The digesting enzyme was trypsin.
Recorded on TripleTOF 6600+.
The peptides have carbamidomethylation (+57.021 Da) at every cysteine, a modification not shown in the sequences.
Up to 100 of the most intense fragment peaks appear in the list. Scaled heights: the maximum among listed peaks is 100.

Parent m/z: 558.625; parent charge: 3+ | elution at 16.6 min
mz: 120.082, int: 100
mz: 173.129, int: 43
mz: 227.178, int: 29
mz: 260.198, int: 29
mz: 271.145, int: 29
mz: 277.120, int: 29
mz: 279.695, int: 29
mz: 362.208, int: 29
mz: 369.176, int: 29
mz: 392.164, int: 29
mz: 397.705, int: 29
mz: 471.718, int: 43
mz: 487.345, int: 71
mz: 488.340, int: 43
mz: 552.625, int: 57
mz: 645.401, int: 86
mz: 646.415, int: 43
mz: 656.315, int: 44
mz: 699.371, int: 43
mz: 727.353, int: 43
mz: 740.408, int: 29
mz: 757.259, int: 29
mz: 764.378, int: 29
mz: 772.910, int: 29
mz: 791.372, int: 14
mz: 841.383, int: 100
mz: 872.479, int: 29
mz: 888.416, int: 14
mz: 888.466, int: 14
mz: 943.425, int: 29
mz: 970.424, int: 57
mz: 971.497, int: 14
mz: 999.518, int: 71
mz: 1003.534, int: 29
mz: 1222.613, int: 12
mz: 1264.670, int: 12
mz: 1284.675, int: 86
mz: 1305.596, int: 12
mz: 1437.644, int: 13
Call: (+42.01)-SFIHEANTSSAALRK (prob. 99%)
Modifications: acetylation on the N-terminus
Elemental formula: C72H116N22O24
Monoisotopic mass: 1672.8533 Da
Neutral mass: 1672.853 Da
Residues the ladder does not order: H4-E5, A11-R14
Assignments: 120.082 is imm. F | 841.383 is b7 | 645.401 is y6 | 1284.675 is y12 | 552.625 is parent-H2O+++ | 656.315 is b5 | 471.718 is b8++ | 699.371 is y13++ | 727.353 is b6 | 277.120 is b2 | 279.695 is y5++ | 362.208 is a3 | 764.378 is b14++ | 772.910 is y14++